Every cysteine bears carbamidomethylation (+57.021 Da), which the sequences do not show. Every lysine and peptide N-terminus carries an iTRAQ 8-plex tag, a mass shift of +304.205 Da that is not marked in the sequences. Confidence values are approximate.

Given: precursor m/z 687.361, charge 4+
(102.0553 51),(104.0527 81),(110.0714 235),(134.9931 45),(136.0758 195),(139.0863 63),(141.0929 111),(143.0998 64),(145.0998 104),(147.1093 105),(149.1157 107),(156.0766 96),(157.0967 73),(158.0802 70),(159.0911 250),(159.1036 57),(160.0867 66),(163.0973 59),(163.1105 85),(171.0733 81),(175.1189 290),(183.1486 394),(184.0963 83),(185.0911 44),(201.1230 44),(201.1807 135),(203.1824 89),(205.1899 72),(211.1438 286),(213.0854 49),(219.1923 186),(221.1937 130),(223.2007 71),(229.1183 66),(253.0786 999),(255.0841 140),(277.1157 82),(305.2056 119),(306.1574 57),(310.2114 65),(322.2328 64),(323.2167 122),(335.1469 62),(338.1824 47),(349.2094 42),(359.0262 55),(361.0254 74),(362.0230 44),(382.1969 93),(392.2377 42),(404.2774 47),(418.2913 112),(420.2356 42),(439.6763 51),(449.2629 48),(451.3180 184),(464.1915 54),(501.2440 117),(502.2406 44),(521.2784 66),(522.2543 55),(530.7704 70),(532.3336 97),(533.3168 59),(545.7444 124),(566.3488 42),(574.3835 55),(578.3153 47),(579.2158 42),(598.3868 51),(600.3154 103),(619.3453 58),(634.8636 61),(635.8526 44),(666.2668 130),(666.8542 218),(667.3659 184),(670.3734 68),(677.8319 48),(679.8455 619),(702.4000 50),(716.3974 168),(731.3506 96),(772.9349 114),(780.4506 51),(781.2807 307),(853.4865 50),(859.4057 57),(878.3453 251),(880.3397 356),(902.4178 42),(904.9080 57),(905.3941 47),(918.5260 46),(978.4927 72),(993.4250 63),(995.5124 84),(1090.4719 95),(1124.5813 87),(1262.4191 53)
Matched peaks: 175.1189 -> y1 | 338.1824 -> y2 | 501.2440 -> y3 | 600.3154 -> y4 | 731.3506 -> y5 | 859.4057 -> y7 | 392.2377 -> b1 | 449.2629 -> b2 | 578.3153 -> b8++ | 634.8636 -> b9++ | 716.3974 -> b10++ | 772.9349 -> b11++ | 978.4927 -> y16-NH3++ | 521.2784 -> b7-NH3++ | 104.0527 -> imm. M | 136.0758 -> imm. Y
Candidate sequences:
1. SGPLDQRPLYILDDGAMVYYR [high, 90%]
Bond coverage: 12 of 20
From protein: Ubiquitin carboxyl-terminal hydrolase 47 C-terminal domain-containing protein (C7M84_015222, A0A3R7QGK9)
Residues: 259-279
Taxon: Penaeus vannamei
Observed mass: 2745.415 Da
Residues whose order the peaks leave open: P3-P8, L12-D14, G15-A16

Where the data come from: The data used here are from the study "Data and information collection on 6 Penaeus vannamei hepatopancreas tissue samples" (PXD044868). Sample species: Penaeus vannamei. Conditions of this sample: material: hepatopancreas; treatment: white spot syndrome virus infection; time: 12 h post infection. Proteins were cut into peptides with trypsin. Source instrument: Q Exactive HF.